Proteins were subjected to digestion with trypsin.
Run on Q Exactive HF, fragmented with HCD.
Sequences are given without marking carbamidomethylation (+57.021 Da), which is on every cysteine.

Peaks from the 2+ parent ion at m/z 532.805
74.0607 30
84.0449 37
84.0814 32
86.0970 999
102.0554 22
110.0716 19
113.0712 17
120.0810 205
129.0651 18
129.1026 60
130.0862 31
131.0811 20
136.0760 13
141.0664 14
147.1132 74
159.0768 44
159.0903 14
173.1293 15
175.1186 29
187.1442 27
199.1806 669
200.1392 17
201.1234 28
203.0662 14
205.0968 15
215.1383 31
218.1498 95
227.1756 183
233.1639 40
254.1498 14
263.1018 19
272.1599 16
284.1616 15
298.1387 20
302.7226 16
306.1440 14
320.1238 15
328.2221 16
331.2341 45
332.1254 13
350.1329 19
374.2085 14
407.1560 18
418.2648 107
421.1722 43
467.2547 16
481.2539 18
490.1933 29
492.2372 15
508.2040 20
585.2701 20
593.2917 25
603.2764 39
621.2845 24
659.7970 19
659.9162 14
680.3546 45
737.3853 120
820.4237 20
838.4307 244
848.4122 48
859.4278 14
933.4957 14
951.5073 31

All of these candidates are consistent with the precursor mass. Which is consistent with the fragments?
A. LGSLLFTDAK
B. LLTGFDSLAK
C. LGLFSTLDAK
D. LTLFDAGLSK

B fits best.

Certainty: near certain
Interpreted peaks: 147.1132 is y1; 218.1498 is y2; 331.2341 is y3; 418.2648 is y4; 680.3546 is y6; 737.3853 is y7; 838.4307 is y8; 951.5073 is y9; 227.1756 is b2; 328.2221 is b3; 129.1026 is y1-H2O; 130.0862 is y1-NH3; 200.1392 is y2-H2O; 201.1234 is y2-NH3; 820.4237 is y8-H2O; 933.4957 is y9-H2O; 467.2547 is y9-H2O++; 199.1806 is a2; 131.0811 is int TG-CO; 141.0664 is int TG-H2O; 159.0768 is int TG; 187.1442 is int LT-CO; 203.0662 is int DS; 205.0968 is int GF; 215.1383 is int LT; 254.1498 is int LTG-H2O; 263.1018 is int FD; 272.1599 is int LTG; 306.1440 is int TGF; 320.1238 is int GFD; 332.1254 is int FDS-H2O; 350.1329 is int FDS; 407.1560 is int GFDS; 421.1722 is int TGFD; 74.0607 is Imm-T; 84.0814 is Imm-K-NH3; 86.0970 is Imm-L/I; 120.0810 is Imm-F